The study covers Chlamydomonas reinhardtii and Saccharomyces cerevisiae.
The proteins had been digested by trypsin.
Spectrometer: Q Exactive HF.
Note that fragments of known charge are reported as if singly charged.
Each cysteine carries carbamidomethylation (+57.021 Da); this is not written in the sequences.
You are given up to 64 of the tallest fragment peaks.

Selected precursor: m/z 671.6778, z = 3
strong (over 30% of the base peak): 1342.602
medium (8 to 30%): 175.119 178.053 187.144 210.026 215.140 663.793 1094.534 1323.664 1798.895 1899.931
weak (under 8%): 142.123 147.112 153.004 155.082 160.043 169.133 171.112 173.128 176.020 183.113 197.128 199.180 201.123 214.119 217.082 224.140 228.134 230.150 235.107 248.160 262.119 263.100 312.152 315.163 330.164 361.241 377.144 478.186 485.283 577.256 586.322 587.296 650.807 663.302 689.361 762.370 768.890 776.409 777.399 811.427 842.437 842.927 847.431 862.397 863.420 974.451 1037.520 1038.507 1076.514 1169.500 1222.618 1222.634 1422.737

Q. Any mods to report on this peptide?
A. No, nothing to report.

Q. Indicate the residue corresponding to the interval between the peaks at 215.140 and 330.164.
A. Gap of 115.024 observed, consistent with residue mass 115.027 for aspartate (D).

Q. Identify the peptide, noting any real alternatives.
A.
- ITDFNVTKGPEFSTDLTK [near certain]

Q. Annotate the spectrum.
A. y(1)+ = 147.112, a(2)+ = 187.144, b(2)-H2O+ = 197.128, b(2)+ = 215.140, y(2)-H2O+ = 230.150, y(2)+ = 248.160, b(3)-H2O+ = 312.152, b(3)+ = 330.164, y(3)+ = 361.241, DFN internal = 377.144, y(14)++ = 768.890, y(7)+ = 811.427, y(15)++ = 842.437, y(9)+ = 1037.520, y(10)-H2O+ = 1076.514, y(10)+ = 1094.534, y(11)+ = 1222.634, y(12)+ = 1323.664, y(13)+ = 1422.737, y(16)+ = 1798.895, y(17)+ = 1899.931